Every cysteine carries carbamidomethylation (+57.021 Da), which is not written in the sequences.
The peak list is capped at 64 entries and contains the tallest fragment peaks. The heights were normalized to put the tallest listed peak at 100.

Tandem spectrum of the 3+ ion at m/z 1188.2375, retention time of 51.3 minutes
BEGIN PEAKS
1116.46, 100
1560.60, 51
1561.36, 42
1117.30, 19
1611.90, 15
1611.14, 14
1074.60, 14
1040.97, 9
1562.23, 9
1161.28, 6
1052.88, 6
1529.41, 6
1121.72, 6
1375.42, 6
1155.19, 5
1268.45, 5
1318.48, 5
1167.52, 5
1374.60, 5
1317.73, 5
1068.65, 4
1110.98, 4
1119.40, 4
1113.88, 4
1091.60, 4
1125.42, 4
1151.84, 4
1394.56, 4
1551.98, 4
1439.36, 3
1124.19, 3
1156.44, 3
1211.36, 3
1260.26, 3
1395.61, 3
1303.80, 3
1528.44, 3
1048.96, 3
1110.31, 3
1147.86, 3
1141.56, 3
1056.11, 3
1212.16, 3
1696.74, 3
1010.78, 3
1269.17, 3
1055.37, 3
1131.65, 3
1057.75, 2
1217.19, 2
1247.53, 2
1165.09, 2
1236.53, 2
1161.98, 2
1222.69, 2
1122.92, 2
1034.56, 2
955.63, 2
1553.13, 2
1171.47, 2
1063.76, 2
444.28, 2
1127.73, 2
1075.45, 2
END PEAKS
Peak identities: y15++ = 955.63 | y17++ = 1055.37 | y19++ = 1155.19 | y22++ = 1317.73 | y26++ = 1560.60 | y26+++ = 1040.97 | y27++ = 1611.14 | y27+++ = 1074.60 | b5+ = 444.28 | b11+ = 1141.56 | b21++ = 1116.46
Putative peptide: ATGLTPFQIVLLQASLEDEM[Oxidation]GNM[Oxidation]FHSQAYYR (0.90)
Modified residues: oxidation on M20 and oxidation on M23
Formula: C158H240N40O50S2
Calculated mass: 3561.6908 Da
Precursor mass error: -0.0 ppm
Bond coverage: 8 of 30
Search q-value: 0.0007
Measured neutral mass: 3561.691 Da

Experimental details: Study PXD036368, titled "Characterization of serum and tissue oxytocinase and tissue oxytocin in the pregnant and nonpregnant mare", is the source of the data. This sample is of Equus caballus origin. Digestion protease: trypsin. Mass spectrometer: Orbitrap Fusion. The fragment scans are low resolution (about ±0.5 m/z).